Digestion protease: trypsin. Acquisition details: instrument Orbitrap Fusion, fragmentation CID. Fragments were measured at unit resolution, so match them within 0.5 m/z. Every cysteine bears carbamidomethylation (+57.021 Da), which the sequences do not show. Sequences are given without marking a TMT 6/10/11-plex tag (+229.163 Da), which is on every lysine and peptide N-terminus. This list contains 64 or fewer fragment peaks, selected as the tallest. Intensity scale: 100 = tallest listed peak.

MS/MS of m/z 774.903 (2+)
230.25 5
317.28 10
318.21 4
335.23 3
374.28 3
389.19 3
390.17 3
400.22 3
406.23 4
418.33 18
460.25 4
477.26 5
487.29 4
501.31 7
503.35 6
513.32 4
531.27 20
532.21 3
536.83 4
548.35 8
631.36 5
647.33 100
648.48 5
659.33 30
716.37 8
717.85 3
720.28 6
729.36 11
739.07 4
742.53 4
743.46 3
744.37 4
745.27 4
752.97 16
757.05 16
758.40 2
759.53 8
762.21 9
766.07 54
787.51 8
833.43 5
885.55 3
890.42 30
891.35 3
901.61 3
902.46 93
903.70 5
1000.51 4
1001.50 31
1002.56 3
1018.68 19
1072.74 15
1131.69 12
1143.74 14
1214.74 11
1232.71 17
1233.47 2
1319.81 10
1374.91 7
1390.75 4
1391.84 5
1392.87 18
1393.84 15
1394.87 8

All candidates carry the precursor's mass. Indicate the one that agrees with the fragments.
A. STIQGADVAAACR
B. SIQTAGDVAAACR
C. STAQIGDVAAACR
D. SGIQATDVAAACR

Answer: A
The b and y ion matches total 23 for A, 17 for B, 17 for C and 18 for D.

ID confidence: confident
Peak assignments:
b1: 317.28
y2: 335.23
y3-NH3: 389.19
b2-H2O: 400.22
y3: 406.23
b2: 418.33
y4-NH3: 460.25
y4: 477.26
a3: 503.35
b3-H2O: 513.32
b3 or y5-NH3: 531.27
y5: 548.35
a4: 631.36
y6: 647.33
y6 isotope: 648.48
b4: 659.33
b5: 716.37
y7-H2O: 744.37
a6: 759.53
y7: 762.21
precursor-H2O^2+: 766.07
b6: 787.51
y8: 833.43
b7-NH3: 885.55
y9: 890.42
y9 isotope: 891.35
b7: 902.46
y10-H2O: 1000.51
b8: 1001.50
b8 isotope: 1002.56
y10: 1018.68
b9: 1072.74
y11: 1131.69
b10: 1143.74
b11: 1214.74
y12: 1232.71
b12: 1374.91